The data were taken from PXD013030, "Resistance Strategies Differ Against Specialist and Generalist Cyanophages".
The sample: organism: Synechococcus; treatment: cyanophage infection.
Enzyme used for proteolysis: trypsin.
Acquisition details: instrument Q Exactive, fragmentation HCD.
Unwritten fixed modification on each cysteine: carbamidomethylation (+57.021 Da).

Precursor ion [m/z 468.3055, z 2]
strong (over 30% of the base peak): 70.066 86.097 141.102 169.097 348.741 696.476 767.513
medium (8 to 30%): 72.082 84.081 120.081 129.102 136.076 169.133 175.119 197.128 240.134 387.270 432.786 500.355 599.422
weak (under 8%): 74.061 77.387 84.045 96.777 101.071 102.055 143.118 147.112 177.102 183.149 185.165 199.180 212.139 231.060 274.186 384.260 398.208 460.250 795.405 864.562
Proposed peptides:
1) APAPVLLVR, probability 0.99
PTMs: none
Monoisotopic mass: 934.5964 Da
Precursor error: +0.1 ppm
Share of listed intensity explained: 85%
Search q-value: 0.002
Precursor neutral mass: 934.596 Da
Order not shown by the fragments: none
Peak assignments: P immonium (70.07), V immonium (72.08), L/I immonium (86.10), a2 (141.10), b2 (169.10), internal-PV-CO (169.13), y1 (175.12), internal-PV (197.13), a3 (212.14), b3 (240.13), y2 (274.19), y6²⁺ (348.74), y7²⁺ (384.26), y3 (387.27), y8²⁺ (432.79), y4 (500.36), y5 (599.42), y6 (696.48), y7 (767.51), y8 (864.56)